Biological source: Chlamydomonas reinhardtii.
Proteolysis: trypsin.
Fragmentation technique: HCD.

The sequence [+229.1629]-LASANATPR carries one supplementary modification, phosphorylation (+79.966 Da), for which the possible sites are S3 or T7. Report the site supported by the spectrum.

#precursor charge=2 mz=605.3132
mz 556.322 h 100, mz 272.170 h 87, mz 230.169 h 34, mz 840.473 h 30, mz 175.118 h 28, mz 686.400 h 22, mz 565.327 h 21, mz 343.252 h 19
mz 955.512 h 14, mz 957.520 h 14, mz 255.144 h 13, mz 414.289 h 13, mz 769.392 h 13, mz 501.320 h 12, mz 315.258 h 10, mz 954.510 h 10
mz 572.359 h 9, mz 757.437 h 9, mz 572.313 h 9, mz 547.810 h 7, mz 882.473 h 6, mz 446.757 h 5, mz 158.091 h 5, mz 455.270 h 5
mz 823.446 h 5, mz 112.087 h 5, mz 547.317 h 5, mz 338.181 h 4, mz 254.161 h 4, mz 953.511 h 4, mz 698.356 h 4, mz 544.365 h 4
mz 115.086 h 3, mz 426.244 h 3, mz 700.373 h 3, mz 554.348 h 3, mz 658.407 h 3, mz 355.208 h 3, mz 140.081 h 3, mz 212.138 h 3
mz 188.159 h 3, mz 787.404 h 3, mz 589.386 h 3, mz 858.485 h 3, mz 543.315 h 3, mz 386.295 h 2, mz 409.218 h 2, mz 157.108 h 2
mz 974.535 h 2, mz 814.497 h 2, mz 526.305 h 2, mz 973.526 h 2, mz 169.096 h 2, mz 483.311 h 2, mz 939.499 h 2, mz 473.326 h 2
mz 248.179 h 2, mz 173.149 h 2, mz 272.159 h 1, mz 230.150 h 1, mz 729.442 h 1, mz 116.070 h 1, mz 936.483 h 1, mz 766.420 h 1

b3 at 501.320, b4 at 572.359 and b5 at 686.400 can be explained by T7 but not by S3. The site is T7, that is, [+229.1629]-LASANAT[+79.9663]PR.

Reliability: 0.99
Ion assignments: 175.118 is y1; 272.170 is y2; 343.252 is b1; 414.289 is b2; 501.320 is b3; 572.359 is b4; 686.400 is b5; 757.437 is b6; 157.108 is y1-H2O; 158.091 is y1-NH3; 254.161 is y2-H2O; 255.144 is y2-NH3; 355.208 is y3-H3PO4; 426.244 is y4-H3PO4; 698.356 is y7-H3PO4; 769.392 is y8-H3PO4; 483.311 is b3-H2O; 554.348 is b4-H2O; 840.473 is b7-H3PO4; 315.258 is a1; 386.295 is a2; 473.326 is a3; 544.365 is a4; 658.407 is a5; 729.442 is a6; 556.322 is parent-H3PO4++; 112.087 is imm(R-NH3); 230.169 is cleaved tag